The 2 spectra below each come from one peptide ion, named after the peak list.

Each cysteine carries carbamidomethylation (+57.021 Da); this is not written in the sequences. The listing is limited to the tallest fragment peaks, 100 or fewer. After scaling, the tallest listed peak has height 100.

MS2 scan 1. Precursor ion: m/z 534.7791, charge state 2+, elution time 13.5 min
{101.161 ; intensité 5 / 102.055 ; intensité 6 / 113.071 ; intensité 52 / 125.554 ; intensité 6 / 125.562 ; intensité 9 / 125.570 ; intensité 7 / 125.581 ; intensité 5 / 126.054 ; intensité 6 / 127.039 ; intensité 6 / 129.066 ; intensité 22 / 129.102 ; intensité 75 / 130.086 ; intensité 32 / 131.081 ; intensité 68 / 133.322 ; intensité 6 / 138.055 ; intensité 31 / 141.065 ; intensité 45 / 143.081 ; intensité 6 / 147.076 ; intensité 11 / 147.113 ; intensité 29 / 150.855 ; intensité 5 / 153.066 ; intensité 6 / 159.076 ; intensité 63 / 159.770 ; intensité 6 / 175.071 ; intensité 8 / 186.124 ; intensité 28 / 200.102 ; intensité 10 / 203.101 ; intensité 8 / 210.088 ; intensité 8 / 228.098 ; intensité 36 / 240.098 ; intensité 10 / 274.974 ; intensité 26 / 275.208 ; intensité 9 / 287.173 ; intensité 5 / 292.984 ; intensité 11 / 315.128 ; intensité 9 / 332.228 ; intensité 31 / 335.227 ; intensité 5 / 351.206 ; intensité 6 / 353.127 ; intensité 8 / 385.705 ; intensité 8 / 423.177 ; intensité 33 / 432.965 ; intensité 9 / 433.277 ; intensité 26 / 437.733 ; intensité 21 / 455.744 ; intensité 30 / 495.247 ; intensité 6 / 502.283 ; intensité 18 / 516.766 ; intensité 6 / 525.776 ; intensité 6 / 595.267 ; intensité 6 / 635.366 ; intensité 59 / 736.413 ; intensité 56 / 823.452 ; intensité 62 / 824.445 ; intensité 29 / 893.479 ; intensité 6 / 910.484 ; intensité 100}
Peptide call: GTSSTTTTGKK (firm)
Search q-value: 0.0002; Measured neutral mass: 1067.544 Da
Peak identities: 147.113 is y1, 275.208 is y2, 332.228 is y3, 433.277 is y4, 635.366 is y6, 736.413 is y7, 823.452 is y8, 910.484 is y9, 455.744 is y9(2+), 159.076 is b2, 129.102 is y1-18, 130.086 is y1-17, 141.065 is b2-18, 228.098 is b3-18, 315.128 is b4-18, 131.081 is a2, 525.776 is parent-18(2+), 147.076 is internal-SS-28, 175.071 is internal-SS, 186.124 is internal-GK, 203.101 is internal-TT, 287.173 is internal-TGK

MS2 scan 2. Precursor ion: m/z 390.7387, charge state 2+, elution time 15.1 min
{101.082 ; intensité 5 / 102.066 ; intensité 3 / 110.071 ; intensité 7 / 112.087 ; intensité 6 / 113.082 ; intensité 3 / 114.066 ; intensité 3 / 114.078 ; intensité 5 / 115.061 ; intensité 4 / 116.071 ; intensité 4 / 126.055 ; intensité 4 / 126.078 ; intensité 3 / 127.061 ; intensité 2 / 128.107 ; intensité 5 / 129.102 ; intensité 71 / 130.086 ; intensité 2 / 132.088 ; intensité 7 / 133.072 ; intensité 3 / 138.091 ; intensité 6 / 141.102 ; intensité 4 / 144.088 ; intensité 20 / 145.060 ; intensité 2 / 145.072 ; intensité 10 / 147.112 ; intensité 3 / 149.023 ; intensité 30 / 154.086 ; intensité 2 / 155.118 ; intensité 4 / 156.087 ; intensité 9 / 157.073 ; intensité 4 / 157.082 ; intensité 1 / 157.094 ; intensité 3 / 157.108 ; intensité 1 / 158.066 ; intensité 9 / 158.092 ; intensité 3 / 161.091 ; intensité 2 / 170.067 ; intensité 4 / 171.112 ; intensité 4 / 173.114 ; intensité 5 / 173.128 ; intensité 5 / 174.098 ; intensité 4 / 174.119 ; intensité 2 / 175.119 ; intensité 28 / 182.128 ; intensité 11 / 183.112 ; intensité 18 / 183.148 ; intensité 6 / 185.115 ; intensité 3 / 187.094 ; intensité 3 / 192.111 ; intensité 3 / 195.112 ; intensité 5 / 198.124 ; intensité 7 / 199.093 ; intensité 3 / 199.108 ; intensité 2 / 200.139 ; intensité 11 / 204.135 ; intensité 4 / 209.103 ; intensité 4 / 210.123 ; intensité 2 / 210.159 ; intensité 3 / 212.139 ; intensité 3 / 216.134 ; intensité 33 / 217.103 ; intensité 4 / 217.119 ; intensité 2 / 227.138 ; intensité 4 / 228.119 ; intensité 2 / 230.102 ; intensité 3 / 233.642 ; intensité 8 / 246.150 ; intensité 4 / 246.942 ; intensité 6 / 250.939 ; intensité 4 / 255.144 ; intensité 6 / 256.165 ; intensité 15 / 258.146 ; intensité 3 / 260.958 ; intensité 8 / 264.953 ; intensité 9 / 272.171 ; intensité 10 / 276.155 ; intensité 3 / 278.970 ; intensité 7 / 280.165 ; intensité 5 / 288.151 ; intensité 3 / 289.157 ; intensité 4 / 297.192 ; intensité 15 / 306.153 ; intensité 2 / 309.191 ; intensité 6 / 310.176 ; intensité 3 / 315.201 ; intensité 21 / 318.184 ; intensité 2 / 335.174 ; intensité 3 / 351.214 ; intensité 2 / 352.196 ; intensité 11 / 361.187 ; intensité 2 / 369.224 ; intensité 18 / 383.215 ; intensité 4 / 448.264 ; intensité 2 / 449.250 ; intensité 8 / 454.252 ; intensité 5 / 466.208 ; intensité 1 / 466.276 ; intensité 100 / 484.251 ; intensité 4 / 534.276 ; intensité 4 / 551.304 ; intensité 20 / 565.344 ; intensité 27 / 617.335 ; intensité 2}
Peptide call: SKVPPPR (firm)
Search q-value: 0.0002; Measured neutral mass: 779.463 Da
Peak identities: 175.119 is y1, 272.171 is y2, 369.224 is y3, 466.276 is y4, 233.642 is y4(2+), 565.344 is y5, 216.134 is b2, 315.201 is b3, 157.108 is y1-18, 158.092 is y1-17, 255.144 is y2-17, 351.214 is y3-18, 352.196 is y3-17, 448.264 is y4-18, 449.250 is y4-17, 198.124 is b2-18, 199.108 is b2-17, 297.192 is b3-18, 246.150 is b5-18(2+), 112.087 is imm R-17

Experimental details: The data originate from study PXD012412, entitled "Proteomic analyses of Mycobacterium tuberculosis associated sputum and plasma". Species listed for the study: Mycobacterium tuberculosis and Homo sapiens. Proteomic survey of sputum and blood plasma from people with active tuberculosis, latent tuberculosis and healthy individuals, aiming to find biomarkers that distinguish infection outcomes. Protease used: trypsin. Fragmentation by HCD; spectra measured on Q Exactive.